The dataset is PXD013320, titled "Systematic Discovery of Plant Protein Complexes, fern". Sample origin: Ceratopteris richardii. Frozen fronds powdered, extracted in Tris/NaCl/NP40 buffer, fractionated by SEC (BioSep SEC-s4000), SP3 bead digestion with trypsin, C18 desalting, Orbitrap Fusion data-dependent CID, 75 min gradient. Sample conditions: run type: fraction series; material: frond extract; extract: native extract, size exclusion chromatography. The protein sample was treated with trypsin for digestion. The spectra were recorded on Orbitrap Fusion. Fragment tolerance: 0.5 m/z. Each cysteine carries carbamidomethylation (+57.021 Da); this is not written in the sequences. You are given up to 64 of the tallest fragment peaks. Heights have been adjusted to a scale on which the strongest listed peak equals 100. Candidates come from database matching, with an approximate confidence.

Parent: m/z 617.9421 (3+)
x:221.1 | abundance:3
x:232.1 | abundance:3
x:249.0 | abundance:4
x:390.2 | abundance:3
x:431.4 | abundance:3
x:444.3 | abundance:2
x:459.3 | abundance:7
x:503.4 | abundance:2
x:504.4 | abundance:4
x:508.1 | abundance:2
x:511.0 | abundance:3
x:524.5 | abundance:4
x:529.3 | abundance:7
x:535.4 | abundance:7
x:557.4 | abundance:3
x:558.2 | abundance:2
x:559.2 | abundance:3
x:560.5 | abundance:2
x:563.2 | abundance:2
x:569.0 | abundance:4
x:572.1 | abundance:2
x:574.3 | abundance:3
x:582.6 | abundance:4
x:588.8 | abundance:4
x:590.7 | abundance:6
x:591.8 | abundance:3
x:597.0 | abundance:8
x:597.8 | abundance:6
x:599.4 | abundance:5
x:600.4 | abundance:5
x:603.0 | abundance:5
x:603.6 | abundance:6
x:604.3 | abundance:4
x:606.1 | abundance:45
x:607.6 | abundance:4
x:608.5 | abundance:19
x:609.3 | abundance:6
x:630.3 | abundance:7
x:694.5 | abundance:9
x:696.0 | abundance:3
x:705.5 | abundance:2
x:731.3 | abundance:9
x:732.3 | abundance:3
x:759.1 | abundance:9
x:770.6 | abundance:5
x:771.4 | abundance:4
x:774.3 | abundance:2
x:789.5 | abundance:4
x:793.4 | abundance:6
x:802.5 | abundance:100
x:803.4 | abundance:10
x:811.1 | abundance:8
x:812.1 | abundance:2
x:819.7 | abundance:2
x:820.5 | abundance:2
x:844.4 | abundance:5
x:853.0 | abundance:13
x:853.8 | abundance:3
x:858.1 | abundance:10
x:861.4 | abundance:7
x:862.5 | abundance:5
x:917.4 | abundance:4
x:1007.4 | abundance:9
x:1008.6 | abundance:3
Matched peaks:
- 232.1: y(2)
- 444.3: y(4)
- 694.5: y(11)(2+)
- 759.1: y(12)(2+)
- 802.5: y(13)(2+)
- 853.0: y(14)(2+)
- 249.0: b(2)
- 811.1: b(13)(2+)
- 221.1: a(2)
Candidates:
#1 FTSEM(ox)WHPNVYPDGR: 98%
Chemical formula: C83H114N22O25S
Monoisotopic mass: 1850.8046 Da
Explained intensity: 33%
Bonds covered: 6 of 14
Observed mass: 1850.804 Da